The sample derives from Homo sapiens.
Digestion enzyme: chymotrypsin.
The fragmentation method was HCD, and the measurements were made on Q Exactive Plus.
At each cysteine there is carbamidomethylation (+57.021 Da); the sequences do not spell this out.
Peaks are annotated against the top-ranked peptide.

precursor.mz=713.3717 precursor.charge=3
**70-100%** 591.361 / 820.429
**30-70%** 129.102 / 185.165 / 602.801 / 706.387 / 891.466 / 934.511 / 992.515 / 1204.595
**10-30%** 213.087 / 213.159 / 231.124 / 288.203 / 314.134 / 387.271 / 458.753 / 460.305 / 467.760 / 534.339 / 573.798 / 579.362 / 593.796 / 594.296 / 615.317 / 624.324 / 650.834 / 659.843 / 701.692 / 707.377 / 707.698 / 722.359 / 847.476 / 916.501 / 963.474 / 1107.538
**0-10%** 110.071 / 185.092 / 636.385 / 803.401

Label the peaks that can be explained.
y2 +RL: 288.203
y3 +V: 387.271
y4 +F: 534.339
y5 +G: 591.361
y6 +D: 706.387
y7 +N: 820.429
y8 +A: 891.466
y9 +T: 992.515
y10 +D: 1107.538
y11 +P: 1204.595
y11^2: 602.801
y18^2: 963.474
b2 +VL: 213.159
b5 +KHT: 579.362
b6 +G: 636.385
b8 +PN: 847.476
b9 +S: 934.511
b9^2: 467.760
b11^2 +PD: 573.798
b12^2 +T: 624.324
b13^2 +A: 659.843
y7-NH3: 803.401
y11-H2O^2: 593.796
b4-H2O: 460.305
b9-H2O: 916.501
b9-H2O^2: 458.753
b12-H2O^2: 615.317
b13-H2O^2: 650.834
a2: 185.165
parent-NH3^3: 707.698
internal-SP: 185.092
internal-PD: 213.087
internal-PDT: 314.134
Imm-H: 110.071
y11-H2O^2 13C: 594.296

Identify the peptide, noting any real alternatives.
  VLKHTGPNSPDTANDGFVRL [firm]

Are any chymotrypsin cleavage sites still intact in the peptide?
The count is 2, after L2 and F17.

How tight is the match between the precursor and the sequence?
Referenced to the computed m/z of 713.3711, the error is +0.8 ppm.

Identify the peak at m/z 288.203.
Peak at m/z 288.203, assigned y2: the last 2 residues (RL), charge 1+.